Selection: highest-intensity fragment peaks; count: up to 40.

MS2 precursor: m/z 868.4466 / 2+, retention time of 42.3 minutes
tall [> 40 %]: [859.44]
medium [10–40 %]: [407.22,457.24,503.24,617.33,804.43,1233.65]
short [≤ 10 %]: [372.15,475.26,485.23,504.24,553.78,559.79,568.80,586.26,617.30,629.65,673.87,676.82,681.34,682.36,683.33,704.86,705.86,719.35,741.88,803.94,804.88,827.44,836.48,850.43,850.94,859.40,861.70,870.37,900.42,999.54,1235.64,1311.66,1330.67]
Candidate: EPYIPHYTSLKPYK
Estimated confidence: very high, 99%
Error: -11.2 ppm | Bond coverage: 6 of 13 | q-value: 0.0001 | Neutral mass: 1734.879 Da | Specificity: one end was not made by the enzyme
Assignments:
p-H2O(2+)	859.44
b4	503.24
y3	407.22
y10	1233.65
y10(2+)	617.33
y11(2+)	673.87
b6-H2O	719.35
y7	836.48
b4-H2O	485.23
y9(2+)	568.80
b7	900.42
y8	999.54
b11-H2O	1311.66
b3-H2O	372.15
b12-H2O(2+)	704.86
y9-H2O(2+)	559.79

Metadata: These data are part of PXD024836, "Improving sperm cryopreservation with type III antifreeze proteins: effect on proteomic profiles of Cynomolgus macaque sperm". Sample conditions: organism: Macaca fascicularis; material: sperm. Digestion of the proteins employed trypsin. The instrument in this experiment was timsTOF Pro.